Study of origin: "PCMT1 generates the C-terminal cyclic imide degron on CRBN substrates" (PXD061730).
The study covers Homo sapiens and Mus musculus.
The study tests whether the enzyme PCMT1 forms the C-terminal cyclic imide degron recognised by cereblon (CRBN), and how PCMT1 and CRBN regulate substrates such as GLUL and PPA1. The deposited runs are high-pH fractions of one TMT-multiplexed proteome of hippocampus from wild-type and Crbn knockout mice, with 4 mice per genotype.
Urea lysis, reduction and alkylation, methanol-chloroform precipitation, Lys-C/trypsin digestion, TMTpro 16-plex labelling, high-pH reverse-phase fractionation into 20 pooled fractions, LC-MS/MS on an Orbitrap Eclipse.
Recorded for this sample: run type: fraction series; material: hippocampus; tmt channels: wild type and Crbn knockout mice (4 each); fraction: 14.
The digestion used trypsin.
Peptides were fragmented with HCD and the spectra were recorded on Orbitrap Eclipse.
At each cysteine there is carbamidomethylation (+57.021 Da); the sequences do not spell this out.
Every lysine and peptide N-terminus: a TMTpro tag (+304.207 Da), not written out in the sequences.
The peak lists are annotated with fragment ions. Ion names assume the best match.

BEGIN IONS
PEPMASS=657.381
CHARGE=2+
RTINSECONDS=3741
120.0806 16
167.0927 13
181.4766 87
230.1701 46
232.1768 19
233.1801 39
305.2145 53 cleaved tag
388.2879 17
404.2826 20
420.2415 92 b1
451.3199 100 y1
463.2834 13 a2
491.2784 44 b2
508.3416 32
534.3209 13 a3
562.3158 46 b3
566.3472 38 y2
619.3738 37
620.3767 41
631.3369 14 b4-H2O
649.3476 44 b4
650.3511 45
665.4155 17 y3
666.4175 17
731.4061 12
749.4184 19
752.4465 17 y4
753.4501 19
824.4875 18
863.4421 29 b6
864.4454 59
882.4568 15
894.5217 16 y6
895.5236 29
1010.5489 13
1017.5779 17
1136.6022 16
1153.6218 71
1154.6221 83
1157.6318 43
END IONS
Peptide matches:
1) DAASVDK (99%)
Mods: only the fixed ones; Elemental formula: C44[13C]14H98N10[15N]4O19; Residues the ladder does not order: none